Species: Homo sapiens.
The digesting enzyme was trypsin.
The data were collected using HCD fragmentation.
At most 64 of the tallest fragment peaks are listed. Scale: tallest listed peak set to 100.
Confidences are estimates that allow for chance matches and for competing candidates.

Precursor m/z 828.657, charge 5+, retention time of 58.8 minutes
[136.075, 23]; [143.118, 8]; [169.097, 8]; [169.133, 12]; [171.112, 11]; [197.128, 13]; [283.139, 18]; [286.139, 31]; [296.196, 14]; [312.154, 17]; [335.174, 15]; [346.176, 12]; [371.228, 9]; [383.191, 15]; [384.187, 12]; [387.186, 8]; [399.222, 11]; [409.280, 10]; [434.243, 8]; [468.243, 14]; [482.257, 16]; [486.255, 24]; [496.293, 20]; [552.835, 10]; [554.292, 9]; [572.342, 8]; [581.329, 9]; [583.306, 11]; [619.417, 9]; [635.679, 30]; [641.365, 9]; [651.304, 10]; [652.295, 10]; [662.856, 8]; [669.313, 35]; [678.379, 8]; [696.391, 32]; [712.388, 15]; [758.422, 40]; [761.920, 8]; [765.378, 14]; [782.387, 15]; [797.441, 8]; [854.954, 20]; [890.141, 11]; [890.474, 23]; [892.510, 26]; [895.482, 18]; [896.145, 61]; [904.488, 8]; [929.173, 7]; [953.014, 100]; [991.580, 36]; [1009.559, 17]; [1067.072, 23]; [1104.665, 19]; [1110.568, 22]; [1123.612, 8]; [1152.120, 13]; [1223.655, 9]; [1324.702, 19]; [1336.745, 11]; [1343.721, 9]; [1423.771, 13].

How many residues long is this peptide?
Number of residues: 40.

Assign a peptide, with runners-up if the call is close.
VADLSPIPVVLYSVPANTGLDLPVDAVVTLSQHPNIVGMK [very high]

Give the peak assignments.
136.075 = Imm-Y, 143.118 = a2, 169.097 = internal PA, 169.133 = internal PV-CO, 171.112 = b2, 197.128 = internal PV, 283.139 = internal PAN, 286.139 = b3, 296.196 = internal PVV, 312.154 = internal PVD, 335.174 = y3, 371.228 = a4, 383.191 = internal PVDA, 384.187 = internal PANT, 387.186 = internal ADLS, 399.222 = b4, 409.280 = internal IPVV, 434.243 = y4, 468.243 = b5-H2O, 482.257 = internal PVDAV, 486.255 = b5, 554.292 = internal PANTGL, 572.342 = internal PVVLY, 581.329 = internal PVDAVV, 583.306 = b6, 619.417 = internal PIPVVL, 635.679 = y18+++, 662.856 = y12++, 678.379 = b7-H2O, 696.391 = b7, 712.388 = y13++, 758.422 = y7, 761.920 = y14++, 797.441 = y15++, 854.954 = y16++, 892.510 = b9, 895.482 = y8, 896.145 = y26+++, 904.488 = y17++, 929.173 = y27+++, 953.014 = y18++, 991.580 = b10, 1009.559 = y19++, 1067.072 = y20++, 1104.665 = b11, 1110.568 = y10, 1123.612 = y21++, 1152.120 = y22++, 1223.655 = y11, 1324.702 = y12, 1336.745 = b13-H2O, 1343.721 = y26++, 1423.771 = y13